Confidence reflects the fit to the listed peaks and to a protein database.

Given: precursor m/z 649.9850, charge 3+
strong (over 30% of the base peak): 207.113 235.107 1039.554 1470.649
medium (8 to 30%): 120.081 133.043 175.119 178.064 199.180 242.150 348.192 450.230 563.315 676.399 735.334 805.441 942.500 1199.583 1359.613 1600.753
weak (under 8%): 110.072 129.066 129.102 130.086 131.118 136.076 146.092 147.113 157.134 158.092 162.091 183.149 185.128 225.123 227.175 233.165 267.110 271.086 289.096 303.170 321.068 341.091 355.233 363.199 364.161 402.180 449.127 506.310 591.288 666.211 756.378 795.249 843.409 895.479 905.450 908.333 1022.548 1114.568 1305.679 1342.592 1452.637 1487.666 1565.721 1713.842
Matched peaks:
175.119 y1 +R
363.199 y3 +ST
450.230 y4 +S
563.315 y5 +L
676.399 y6 +I
805.441 y7 +E
942.500 y8 +H
1039.554 y9 +P
1199.583 y10 +C[+57.0215]
1359.613 y11 +C[+57.0215]
1487.666 y12 +Q
1600.753 y13 +L
1713.842 y14 +L
235.107 b2 +SF
348.192 b3 +L
158.092 y1-NH3
591.288 y10-H2O 2+
1342.592 y11-NH3
1470.649 y12-NH3
735.334 y12-H2O 2+
207.113 a2
199.180 internal LL-CO
227.175 internal LL
242.150 internal LQ
267.110 internal HE
289.096 internal QC[+57.0215]
321.068 internal C[+57.0215]C[+57.0215]
355.233 internal LLQ
364.161 internal PHE
402.180 internal LQC[+57.0215]
449.127 internal QC[+57.0215]C[+57.0215]
110.072 immonium H
120.081 immonium F
133.043 immonium C(cam)
ID: SFLLQC[+57.0215]C[+57.0215]PHEILSSTR
Assignment confidence: 99%
Mods: carbamidomethylation on C6 and carbamidomethylation on C7
Share of listed intensity explained: 82%
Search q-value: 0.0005
Observed mass: 1946.933 Da

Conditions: The study covers Spodoptera frugiperda and Trichoplusia ni. Sample details: strain: Sf21; material: cells; extract: tryptic peptides, high pH reversed-phase prefractionated; method: MaxQuant Andromeda peak list, HCD FTMS. Proteolysis was carried out with trypsin. Fragments with a clear isotope pattern were recalculated as singly charged ions.